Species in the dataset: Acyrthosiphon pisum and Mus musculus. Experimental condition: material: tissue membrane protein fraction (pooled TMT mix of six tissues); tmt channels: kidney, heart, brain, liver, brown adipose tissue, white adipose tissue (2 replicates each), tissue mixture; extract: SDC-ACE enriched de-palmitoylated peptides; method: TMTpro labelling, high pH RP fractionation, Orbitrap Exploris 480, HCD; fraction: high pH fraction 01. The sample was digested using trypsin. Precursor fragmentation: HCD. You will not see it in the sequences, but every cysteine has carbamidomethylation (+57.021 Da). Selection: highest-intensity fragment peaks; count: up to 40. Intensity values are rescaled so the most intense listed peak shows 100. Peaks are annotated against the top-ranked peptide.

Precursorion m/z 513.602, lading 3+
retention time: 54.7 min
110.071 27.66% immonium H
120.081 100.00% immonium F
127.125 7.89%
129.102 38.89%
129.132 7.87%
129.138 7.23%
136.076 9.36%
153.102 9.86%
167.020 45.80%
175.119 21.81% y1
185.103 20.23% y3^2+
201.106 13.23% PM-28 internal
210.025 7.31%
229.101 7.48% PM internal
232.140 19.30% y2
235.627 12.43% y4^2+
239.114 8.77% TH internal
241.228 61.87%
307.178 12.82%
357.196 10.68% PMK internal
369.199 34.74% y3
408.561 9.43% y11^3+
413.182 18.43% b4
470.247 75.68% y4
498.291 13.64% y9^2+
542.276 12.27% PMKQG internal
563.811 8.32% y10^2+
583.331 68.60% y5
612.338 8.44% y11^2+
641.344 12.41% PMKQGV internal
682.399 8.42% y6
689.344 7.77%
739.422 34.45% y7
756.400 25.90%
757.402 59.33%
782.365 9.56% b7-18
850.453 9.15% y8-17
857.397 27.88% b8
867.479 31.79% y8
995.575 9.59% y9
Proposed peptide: (pyro)-QGFPMKQGVLTHGR - confident, 99%
PTMs: cyclisation to pyroglutamate on the N-terminus
Monoisotopic mass: 1537.7824 Da
Explained intensity: 68%
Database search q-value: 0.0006
Protein match: Small ribosomal subunit protein eS6 (Rps6, P62754)
Taxon: Mus musculus
Measured neutral mass: 1537.784 Da
Residues whose order the peaks leave open: Q1-F3